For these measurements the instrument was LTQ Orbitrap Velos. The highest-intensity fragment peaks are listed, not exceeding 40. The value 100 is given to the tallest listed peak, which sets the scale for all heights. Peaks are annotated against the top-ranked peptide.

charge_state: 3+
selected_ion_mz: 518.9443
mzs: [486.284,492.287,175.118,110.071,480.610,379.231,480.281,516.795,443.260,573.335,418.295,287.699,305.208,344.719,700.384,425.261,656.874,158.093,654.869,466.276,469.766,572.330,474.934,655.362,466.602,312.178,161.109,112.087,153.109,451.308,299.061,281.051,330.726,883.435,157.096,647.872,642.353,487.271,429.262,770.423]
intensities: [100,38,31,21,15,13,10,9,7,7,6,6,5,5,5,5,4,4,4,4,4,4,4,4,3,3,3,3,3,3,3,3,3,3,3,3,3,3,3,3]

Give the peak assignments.
H immonium 110.071, R-NH3 immonium 112.087, y1-NH3+ 158.093, y1+ 175.118, b2++ 287.699, cleaved tag 305.208, y2+ 312.178, b3++ 344.719, b4-H3PO4++ 379.231, b1+ 418.295, y3+ 425.261, b5-H3PO4++ 443.260, prec-H3PO4+++ 486.284, b6-H3PO4++ 516.795, y4+ 572.330, b7-H3PO4++ 573.335, y5+ 700.384, y7-H3PO4+ 883.435

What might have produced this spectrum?
(+304.21)-LRNS(+79.97)QFLHR
Match probability: 0.99

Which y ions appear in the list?
y1, y2, y3, y4 and y5.

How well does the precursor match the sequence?
Theoretical m/z = 518.9451, thus error = -1.5 ppm.

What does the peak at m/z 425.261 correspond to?
Peak at m/z 425.261, assigned y3+: the last 3 residues (LHR), charge 1+.

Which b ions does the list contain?
b1, b2 and b3.